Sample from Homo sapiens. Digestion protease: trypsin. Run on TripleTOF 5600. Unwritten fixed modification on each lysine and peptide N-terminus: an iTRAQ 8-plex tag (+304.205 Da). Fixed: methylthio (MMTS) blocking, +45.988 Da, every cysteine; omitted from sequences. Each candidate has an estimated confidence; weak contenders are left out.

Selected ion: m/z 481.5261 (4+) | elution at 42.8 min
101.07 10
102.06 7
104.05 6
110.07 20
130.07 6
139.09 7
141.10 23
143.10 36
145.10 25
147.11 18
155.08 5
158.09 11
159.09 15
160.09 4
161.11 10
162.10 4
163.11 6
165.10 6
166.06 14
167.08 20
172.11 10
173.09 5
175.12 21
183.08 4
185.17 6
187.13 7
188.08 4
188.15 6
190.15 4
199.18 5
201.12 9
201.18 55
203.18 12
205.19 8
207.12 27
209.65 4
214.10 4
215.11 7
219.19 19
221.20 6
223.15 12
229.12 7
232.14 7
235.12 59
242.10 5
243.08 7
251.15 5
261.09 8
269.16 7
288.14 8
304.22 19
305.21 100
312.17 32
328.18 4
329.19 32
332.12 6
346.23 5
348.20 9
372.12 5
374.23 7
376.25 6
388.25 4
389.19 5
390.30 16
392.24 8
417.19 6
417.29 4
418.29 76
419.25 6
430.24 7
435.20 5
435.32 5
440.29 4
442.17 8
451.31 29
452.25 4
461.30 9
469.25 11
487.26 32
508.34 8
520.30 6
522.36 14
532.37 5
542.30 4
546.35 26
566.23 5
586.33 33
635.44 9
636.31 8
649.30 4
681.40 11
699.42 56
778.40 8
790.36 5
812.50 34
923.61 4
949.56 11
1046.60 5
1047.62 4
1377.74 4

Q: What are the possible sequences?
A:
  LQMEAPHIIVGTPGR (99%)

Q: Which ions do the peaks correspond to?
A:
101.07	Q immonium
102.06	E immonium
104.05	M immonium
110.07	H immonium
158.09	y1-NH3
175.12	y1
215.11	y2-NH3
232.14	y2
305.21	tag ion
312.17	y3-NH3
329.19	y3
348.20	int. PHI
390.30	a1
418.29	b1
430.24	y4
435.20	int. EAPH
469.25	y5-H2O
487.26	y5
546.35	b2
586.33	y6
681.40	y7-H2O
699.42	y7
812.50	y8
949.56	y9
1046.60	y10
1377.74	y13

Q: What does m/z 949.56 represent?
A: The identity of the m/z 949.56 peak is y9: the last 9 residues (HIIVGTPGR), charge 1+.